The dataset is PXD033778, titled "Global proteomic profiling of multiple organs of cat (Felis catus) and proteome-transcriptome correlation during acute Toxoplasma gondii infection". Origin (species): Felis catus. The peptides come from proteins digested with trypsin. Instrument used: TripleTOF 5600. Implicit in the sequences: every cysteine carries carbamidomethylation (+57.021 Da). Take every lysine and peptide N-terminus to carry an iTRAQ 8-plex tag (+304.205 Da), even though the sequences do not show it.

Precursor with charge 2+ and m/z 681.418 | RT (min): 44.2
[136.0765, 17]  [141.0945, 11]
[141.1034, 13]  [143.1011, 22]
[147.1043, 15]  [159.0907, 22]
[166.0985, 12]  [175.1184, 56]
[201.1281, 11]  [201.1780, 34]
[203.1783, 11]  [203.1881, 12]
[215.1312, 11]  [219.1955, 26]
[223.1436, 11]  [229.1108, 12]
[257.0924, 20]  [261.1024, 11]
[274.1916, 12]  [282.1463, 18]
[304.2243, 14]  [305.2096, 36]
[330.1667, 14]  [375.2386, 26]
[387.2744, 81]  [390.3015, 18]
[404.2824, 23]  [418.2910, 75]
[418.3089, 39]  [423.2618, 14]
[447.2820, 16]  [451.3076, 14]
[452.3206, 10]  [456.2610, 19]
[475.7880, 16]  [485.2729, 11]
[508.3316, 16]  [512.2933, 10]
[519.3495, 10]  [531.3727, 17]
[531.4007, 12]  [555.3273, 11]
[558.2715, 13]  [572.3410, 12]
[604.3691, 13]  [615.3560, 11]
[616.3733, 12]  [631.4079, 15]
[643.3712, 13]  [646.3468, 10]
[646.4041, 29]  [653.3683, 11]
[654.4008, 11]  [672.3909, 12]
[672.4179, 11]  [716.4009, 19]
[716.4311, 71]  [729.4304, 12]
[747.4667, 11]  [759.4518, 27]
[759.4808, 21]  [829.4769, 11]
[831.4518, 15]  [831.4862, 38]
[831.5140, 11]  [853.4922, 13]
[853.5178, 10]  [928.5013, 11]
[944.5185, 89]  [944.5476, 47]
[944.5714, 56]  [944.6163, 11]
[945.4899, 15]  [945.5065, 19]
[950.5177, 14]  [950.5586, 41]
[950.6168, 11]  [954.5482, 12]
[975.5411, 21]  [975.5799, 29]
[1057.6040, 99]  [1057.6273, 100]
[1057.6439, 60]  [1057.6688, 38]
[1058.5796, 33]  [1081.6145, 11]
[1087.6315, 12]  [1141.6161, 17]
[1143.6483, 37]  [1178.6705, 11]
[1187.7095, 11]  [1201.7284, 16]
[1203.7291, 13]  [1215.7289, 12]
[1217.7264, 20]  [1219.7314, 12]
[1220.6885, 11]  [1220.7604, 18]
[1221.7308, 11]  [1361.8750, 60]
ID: ILDTIDIVR, 0.99
Mods: only the fixed ones
Intensity explained: 25%
Backbone bonds with an ion: 7 of 8
From protein: DDHD domain-containing protein (PITPNM1, A0ABI7YY24)
Protein positions: 137-145
Species: Felis catus
Stretches of unproven order: I5-D6
Peak annotations: y3 (387.2744) | b1 (418.2910) | y6 (716.4311) | y1 (175.1184) | y8 (944.5476) | intact tag (305.2096) | b6 (975.5799) | b3 (646.4041) | a1 (390.3015) | b2 (531.3727) | y7 (831.4518) | internal LDT (330.1667) | y2 (274.1916) | b4-H2O (729.4304) | b8 (1187.7095) | b4 (747.4667) | y4-NH3 (485.2729) | parent-H2O²⁺ (672.4179)